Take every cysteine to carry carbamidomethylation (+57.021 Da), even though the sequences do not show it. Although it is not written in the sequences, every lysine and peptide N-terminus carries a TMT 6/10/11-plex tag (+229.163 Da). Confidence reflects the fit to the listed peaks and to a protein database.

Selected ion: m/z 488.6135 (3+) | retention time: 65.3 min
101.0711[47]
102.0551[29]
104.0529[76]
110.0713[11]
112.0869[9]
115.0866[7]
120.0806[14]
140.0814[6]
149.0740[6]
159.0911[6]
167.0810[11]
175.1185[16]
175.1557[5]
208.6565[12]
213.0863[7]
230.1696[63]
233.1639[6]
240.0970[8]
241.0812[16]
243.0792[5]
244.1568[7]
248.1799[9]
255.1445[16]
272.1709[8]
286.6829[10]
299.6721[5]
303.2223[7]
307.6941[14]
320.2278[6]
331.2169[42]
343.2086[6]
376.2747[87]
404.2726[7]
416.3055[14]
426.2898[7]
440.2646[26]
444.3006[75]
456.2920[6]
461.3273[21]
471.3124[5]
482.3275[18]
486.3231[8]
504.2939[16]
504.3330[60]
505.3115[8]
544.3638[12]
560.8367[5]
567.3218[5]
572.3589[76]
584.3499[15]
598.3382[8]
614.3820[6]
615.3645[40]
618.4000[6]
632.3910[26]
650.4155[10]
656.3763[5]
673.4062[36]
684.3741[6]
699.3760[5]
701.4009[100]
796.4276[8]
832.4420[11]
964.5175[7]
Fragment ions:
- y1 +K, 376.27
- y2 +Q, 504.33
- y3 +Q, 632.39
- b1 +T, 331.22
- b2 +I, 444.30
- b3 +Q, 572.36
- b4 +E, 701.40
- b5 +M, 832.44
- y2-H2O, 486.32
- y2-NH3++, 244.16
- y3-H2O, 614.38
- y3-NH3, 615.36
- b2-H2O, 426.29
- b4-NH3, 684.37
- a1, 303.22
- a2, 416.31
- a3, 544.36
- a4, 673.41
- imm(Q), 101.07
- imm(E), 102.06
- imm(M), 104.05
- cleaved tag, 230.17
Leading candidate: TIQEMQQK (prob. 99%)
Theoretical neutral mass: 1462.8219 Da
Mass error: -2.2 ppm
Bonds covered: 7 of 7
Protein: Alpha-actinin-4 (Actn4, P57780)
Organism: Mus musculus
Precursor neutral mass: 1462.819 Da
Residues whose order the peaks leave open: none

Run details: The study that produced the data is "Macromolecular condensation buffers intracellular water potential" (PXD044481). Taxon: Mus musculus. Conditions of this sample: material: primary lung fibroblasts; tmt channels: control, hypoosmotic, hyperosmotic, low temperature, high temperature (duplicates) mixed in one run. Digestion of the proteins employed trypsin. Setup: Q Exactive, HCD.